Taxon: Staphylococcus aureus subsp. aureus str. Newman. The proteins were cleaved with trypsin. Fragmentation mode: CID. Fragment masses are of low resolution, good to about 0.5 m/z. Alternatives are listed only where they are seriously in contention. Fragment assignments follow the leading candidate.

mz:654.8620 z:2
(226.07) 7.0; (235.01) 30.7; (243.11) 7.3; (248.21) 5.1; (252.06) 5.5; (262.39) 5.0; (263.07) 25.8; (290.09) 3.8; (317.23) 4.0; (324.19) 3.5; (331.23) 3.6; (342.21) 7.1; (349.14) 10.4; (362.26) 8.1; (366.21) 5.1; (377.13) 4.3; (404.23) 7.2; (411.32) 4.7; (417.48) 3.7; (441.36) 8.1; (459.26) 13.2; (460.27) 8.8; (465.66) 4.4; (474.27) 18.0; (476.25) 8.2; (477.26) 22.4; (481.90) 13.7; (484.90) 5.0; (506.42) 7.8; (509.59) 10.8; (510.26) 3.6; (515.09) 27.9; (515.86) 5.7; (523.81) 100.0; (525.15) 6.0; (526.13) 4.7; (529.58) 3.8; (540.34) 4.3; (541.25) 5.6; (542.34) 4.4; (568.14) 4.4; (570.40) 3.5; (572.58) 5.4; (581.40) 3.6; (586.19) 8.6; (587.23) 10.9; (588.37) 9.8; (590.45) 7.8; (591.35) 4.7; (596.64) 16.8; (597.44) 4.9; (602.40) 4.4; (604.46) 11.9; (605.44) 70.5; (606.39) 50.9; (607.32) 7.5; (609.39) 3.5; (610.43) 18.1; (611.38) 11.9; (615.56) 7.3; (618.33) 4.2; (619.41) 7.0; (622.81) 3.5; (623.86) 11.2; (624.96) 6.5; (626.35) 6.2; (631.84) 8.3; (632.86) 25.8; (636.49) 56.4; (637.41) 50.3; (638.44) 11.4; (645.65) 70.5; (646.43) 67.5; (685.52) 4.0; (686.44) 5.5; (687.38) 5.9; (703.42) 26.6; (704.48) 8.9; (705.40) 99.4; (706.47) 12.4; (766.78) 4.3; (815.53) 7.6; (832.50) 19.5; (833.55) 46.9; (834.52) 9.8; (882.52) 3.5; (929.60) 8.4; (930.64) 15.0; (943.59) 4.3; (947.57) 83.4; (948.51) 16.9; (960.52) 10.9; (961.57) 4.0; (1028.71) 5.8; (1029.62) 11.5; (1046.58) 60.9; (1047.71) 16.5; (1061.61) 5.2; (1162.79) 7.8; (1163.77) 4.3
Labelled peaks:
m/z 248.21: y2 +TK
m/z 349.14: y3 +T
m/z 477.26: y4 +Q
m/z 705.40: y6 +VE
m/z 833.55: y7 +K
m/z 947.57: y8 +N
m/z 474.27: y8(2+)
m/z 1046.58: y9 +V
m/z 523.81: y9(2+)
m/z 605.44: y10(2+) +Y
m/z 263.07: b2 +VY
m/z 362.26: b3 +V
m/z 476.25: b4 +N
m/z 604.46: b5 +K
m/z 703.42: b6 +V
m/z 832.50: b7 +E
m/z 960.52: b8 +Q
m/z 1061.61: b9 +T
m/z 331.23: y3-18
m/z 687.38: y6-18
m/z 1029.62: y9-17
m/z 685.52: b6-18
m/z 686.44: b6-17
m/z 943.59: b8-17
m/z 459.26: b4-17 or y4-18
m/z 645.65: precursor-18(2+)
m/z 704.48: b6 M+1
m/z 706.47: y6 M+1
m/z 834.52: y7 M+1
m/z 948.51: y8 M+1
m/z 961.57: b8 M+1
m/z 1047.71: y9 M+1
Candidate: VYVNKVEQTTK (near certain, 99%)
Modifications: none
Chemical formula: C58H97N15O19
Explained intensity: 53%
Bond coverage: 9 of 10
Source protein: Transcription termination/antitermination protein NusA (nusA, A0A0H3K8E2)
Residues: 181-191
Measured neutral mass: 1307.709 Da
Stretches of unproven order: T10-K11